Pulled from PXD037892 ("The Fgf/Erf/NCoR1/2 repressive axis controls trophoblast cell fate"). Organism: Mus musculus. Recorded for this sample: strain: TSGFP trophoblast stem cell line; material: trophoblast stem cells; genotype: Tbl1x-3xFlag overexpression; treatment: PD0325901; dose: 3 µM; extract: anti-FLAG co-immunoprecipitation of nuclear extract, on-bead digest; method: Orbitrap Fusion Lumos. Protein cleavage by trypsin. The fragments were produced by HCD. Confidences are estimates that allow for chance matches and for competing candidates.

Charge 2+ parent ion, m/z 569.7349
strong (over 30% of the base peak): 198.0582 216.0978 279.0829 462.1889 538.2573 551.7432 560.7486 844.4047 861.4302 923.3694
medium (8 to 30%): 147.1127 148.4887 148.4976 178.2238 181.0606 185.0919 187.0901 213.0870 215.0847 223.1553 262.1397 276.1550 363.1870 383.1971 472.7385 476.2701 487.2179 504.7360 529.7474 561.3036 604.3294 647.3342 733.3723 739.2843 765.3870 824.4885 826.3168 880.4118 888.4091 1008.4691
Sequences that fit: {"SQPSSGSSPC(+45.99)R": 0.90}
PTMs: methylthio (MMTS) blocking on C10
Formula: C42H71N15O18S2
Mass error: +0.8 ppm
Bond coverage: 4 of 10
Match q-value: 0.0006
Organism: Mus musculus
Observed mass: 1137.455 Da
Order not fixed by the main ion series: S1-Q2, G6-R11
Identified fragments: 739.2843 [y7] | 826.3168 [y8] | 923.3694 [y9] | 462.1889 [y9 2+] | 216.0978 [b2] | 487.2179 [b5]
Further peaks fit a co-eluting peptide: MM(+15.99)QEQITDK, charge 2, m/z 570.26; its peaks: 147.1127 [y1] | 262.1397 [y2] | 279.0829 [b2] | 363.1870 [y3] | 476.2701 [y4] | 604.3294 [y5] | 733.3723 [y6] | 861.4302 [y7] | 1008.4691 [y8]